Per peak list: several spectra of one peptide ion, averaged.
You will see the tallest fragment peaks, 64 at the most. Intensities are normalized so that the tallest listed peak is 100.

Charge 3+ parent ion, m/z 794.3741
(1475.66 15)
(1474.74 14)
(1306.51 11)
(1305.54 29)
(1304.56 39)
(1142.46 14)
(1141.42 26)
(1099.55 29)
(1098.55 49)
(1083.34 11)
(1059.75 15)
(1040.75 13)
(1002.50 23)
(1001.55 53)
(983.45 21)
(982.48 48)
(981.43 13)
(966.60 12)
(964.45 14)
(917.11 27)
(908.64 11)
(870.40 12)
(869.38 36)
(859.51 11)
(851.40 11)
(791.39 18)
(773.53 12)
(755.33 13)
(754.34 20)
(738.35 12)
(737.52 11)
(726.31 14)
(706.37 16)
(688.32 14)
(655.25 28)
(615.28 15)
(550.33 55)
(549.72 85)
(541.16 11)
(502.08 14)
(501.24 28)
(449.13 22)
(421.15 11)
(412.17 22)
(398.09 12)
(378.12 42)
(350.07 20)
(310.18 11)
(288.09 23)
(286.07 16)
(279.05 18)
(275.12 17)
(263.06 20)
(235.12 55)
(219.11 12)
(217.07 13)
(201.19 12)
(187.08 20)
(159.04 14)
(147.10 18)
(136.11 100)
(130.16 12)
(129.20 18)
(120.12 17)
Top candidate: VYDAVSEAAGIYC(cam)N(deam)LVNEHGAK
Certainty: 0.90
Other possibilities: VYDAVSEAAGIYC(cam)NLVN(deam)EHGAK, 0.05
Positional isomers that this scan does not fully resolve.
PTMs: carbamidomethylation on C13 and deamidation on N14; Elemental formula: C103H157N27O36S; Calculated mass: 2380.1005 Da; Bonds covered: 13 of 21; Residues whose order the peaks leave open: V5-A9, G10-Y12, N14-L15, G20-A21
Fragment annotation (top candidate):
136.11  immonium Y
235.12  a2
982.48  y9
378.12  b3
655.25  y6
1141.42  y21++
449.13  b4
412.17  y4
983.45  y9 isotope
754.34  y7
350.07  a3
263.06  b2
147.10  y1
275.12  y3
1475.66  y13
964.45  y9-H2O
1142.46  y10
755.33  y7 isotope
738.35  y13++
421.15  a4
541.16  y5

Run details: Organism: Zea mays. The experiment used HCD for fragmentation. Expect fragment mass errors of up to 0.5 m/z.